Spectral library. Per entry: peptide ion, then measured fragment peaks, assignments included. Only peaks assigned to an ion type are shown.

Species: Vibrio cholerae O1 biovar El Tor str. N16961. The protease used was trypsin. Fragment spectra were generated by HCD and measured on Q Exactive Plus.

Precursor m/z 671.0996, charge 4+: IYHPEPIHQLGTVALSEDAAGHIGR
110.069 100 Imm-H
232.140 18 y2
249.159 14 a2
305.673 13 y6^2+
332.107 11 int. SED
345.223 17 y3
396.197 14 b3-H2O
414.212 74 b3
482.284 16 y4
494.256 11 b8^2+
506.737 15 y10^2+
539.304 54 y5
558.284 20 b9^2+
610.341 46 y6
681.376 42 y7
684.854 17 b12-H2O^2+
693.861 15 b12^2+
734.382 16 b13-H2O^2+
743.395 11 b13^2+
778.913 28 b14^2+
779.417 35 b14^2+ iso1
796.405 38 y8
850.442 14 b7
925.444 17 y9
1012.476 42 y10
1196.594 12 y12
How sure: 99%

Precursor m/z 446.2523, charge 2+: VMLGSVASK
104.053 23 Imm-M
129.102 39 y1-H2O
130.086 10 y1-NH3
147.112 19 y1
203.120 100 a2
226.118 4 int. GSV-H2O
231.115 29 b2
234.144 13 y2
240.133 5 int. LGS-H2O
244.128 5 int. GSV
258.143 5 int. LGS
305.181 18 y3
315.165 9 int. GSVA
404.248 6 y4
491.281 7 y5
548.302 47 y6
643.371 4 y7-H2O
661.385 100 y7
774.416 5 y8-H2O
792.427 51 y8
How sure: 99%

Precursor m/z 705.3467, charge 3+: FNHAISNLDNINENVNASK
110.071 12 Imm-H
120.081 16 Imm-F
129.102 16 y1-H2O
130.086 6 y1-NH3
147.112 14 y1
200.139 15 int. NL-CO
202.082 10 int. SN
209.103 6 int. HA
216.098 4 int. NE-CO
228.134 11 int. NL
229.118 5 int. LD
230.077 9 int. DN
234.144 17 y2
244.092 10 int. NE
297.154 6 int. ISN-H2O
305.181 14 y3
315.165 5 int. ISN
343.161 9 int. NLD
358.133 6 int. NEN
381.166 5 b3-H2O
399.175 18 b3
402.195 6 y4-NH3
419.224 35 y4
430.190 8 int. SNLD
449.231 4 b8^2+
453.185 5 b4-NH3
457.202 10 int. NLDN
470.213 35 b4
506.744 7 b9^2+
518.291 14 y5
563.766 5 b10^2+
566.274 5 b5-NH3
583.297 39 b5
620.310 5 b11^2+
632.334 27 y6
652.319 6 b6-H2O
670.330 10 b6
743.366 9 y7-H2O
744.356 5 y7-NH3
761.376 28 y7
766.362 13 y14^2+
767.351 12 b7-NH3
784.372 32 b7
857.405 6 y8-H2O
858.393 18 y8-NH3
875.419 100 y8
880.431 6 b8-NH3
897.455 16 b8
988.502 13 y9
995.449 4 b9-NH3
1012.481 18 b9
1085.520 4 y10-NH3
1102.547 11 y10
1109.502 9 b10-NH3
1126.524 29 b10
1217.569 7 y11
How sure: 99%

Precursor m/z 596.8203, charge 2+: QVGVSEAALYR
101.071 9 a1
102.055 7 Imm-E
136.075 11 Imm-Y
175.118 10 y1
187.107 6 int. VS
200.138 45 a2
210.121 15 b2-H2O
228.133 9 b2
285.154 11 b3
522.307 8 y4
587.806 12 p-H2O^2+
588.306 24 p-NH3^2+
593.334 12 y5
722.373 11 y6
809.411 100 y7
965.498 82 y9
How sure: 99%

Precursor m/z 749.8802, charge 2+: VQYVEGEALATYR
101.071 5 Imm-Q
136.075 46 Imm-Y
175.119 18 y1
200.139 4 a2
211.107 23 b2-NH3
228.134 87 b2
235.144 14 int. YV-CO
237.123 24 int. TY-CO
240.097 10 int. GEA-H2O
247.107 5 int. TY-H2O
258.108 10 int. GEA
263.138 7 int. YV
264.134 4 int. QY-CO
265.118 5 int. TY
292.129 5 int. QY
338.182 4 y2
374.170 6 b3-NH3
391.197 40 b3
439.229 8 y3
462.273 3 a4
490.267 4 b4
510.266 14 y4
623.351 10 y5
676.325 3 b6
691.339 6 y12-H2O^2+
694.389 22 y6
823.434 8 y7
880.451 69 y8
991.480 8 y9-H2O
1009.494 79 y9
1108.561 55 y10
1271.626 100 y11
1382.668 4 y12-NH3
How sure: 99%

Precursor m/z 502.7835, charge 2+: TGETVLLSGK
102.055 34 Imm-E
129.101 25 y1-H2O
130.086 8 y1-NH3
131.081 54 a2
141.064 5 b2-H2O
147.112 15 y1
159.076 100 b2
187.107 25 y2-NH3
204.134 14 y2
270.106 14 b3-H2O
274.138 4 y3-NH3
288.116 44 b3
291.165 89 y3
314.206 20 int. TVL
371.154 21 b4-H2O
389.166 7 b4
404.249 67 y4
443.248 6 int. ETVL
470.222 7 b5-H2O
517.332 74 y5
616.400 36 y6
717.446 100 y7
846.491 42 y8
885.493 14 y9-H2O
903.509 48 y9
How sure: 99%